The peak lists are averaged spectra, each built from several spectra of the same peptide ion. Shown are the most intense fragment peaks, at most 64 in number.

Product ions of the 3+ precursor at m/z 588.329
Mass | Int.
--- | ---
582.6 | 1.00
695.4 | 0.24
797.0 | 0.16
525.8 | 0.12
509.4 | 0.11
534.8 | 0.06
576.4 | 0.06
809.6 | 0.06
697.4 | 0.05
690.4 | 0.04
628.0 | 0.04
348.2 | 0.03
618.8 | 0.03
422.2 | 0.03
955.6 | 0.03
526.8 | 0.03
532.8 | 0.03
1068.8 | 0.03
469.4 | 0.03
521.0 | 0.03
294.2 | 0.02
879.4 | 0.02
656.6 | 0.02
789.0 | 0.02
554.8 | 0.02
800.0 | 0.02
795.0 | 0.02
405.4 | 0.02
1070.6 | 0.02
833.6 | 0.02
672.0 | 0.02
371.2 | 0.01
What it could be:
1) VATLEKIEAIWSQFK (confidence 99%)
Mods: none | Theoretical neutral mass: 1761.9665 Da | Backbone bonds with an ion: 7 of 14
Peaks accounted for: y2+ (294.2), y5++ (348.2), y3+ (422.2), b9-H2O++ (469.4), y4+ (509.4), b10-H2O++ or y13-H2O+++ (525.8), b10++ (534.8), p-H2O+++ (582.6), b11++ (628.0), y5+ (695.4), y13++ (797.0), y7+ (879.4), b9+ (955.6), b10+ (1068.8)

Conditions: Sample: Danio rerio. Spectra were acquired by CID fragmentation. Fragment m/z values are accurate only to about 0.5.